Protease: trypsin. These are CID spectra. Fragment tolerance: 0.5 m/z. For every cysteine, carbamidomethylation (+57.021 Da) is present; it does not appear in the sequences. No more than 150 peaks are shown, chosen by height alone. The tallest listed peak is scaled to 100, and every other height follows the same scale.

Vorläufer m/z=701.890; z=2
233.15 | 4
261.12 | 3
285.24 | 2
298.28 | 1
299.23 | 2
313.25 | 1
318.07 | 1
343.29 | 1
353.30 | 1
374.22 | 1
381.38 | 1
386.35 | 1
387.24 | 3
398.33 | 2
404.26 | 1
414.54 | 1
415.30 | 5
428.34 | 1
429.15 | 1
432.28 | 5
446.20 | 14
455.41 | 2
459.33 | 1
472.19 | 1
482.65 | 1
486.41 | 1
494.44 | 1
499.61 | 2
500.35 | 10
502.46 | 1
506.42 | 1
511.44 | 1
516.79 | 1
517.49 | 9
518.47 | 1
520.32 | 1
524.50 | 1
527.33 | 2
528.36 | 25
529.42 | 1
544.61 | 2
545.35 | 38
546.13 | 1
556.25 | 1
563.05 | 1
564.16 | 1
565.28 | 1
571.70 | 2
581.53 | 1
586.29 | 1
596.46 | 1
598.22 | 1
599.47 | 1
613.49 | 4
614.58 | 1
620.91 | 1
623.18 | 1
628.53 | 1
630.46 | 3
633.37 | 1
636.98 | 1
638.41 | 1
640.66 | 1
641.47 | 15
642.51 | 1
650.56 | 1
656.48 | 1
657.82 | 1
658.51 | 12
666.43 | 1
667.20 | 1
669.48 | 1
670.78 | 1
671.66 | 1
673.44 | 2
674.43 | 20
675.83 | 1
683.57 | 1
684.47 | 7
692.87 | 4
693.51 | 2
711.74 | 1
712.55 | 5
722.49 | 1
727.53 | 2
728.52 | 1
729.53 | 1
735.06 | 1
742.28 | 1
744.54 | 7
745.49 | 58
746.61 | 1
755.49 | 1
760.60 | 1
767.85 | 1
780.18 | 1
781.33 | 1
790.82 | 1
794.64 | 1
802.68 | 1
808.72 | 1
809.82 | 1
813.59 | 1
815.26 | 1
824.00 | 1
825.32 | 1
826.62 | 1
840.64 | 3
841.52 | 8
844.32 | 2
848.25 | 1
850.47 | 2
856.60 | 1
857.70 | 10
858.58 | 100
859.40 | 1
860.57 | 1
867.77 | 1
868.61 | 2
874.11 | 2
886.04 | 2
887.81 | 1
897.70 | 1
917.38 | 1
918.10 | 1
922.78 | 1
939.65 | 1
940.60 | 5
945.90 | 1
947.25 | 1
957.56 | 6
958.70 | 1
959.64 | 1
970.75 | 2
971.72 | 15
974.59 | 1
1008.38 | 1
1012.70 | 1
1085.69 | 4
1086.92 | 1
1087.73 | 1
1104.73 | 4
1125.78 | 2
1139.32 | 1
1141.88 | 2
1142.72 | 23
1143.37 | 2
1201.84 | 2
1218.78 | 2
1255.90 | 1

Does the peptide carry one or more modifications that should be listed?
Yes (a heavy SILAC label on R12).

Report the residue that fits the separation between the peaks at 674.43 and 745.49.
The interval measures 71.06 and matches alanine (A), residue mass 71.04.

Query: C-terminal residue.
Arginine, symbol R.

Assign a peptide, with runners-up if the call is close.
  FLGNIIAEVFNR(+10) | 99%

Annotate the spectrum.
ion	m/z
a2	233.15
b2	261.12
y2	299.23
b4-NH3	415.30
b4	432.28
y3	446.20
a5	517.49
b5-NH3 or y4-NH3	528.36
y4 or b5	545.35
a6	630.46
b6-NH3	641.47
b6-NH3 isotope	642.51
b6	658.51
y5	674.43
b7-NH3	712.55
y6	745.49
y6 isotope	746.61
y7	858.58
y7 isotope	859.40
b9-NH3	940.60
b9	957.56
b9 isotope	958.70
y8	971.72
y9	1085.69
b10	1104.73
y10-NH3	1125.78
y10	1142.72

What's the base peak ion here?
Identity of m/z 858.58: y7 - the last 7 residues (IAEVFNR), charge 1+.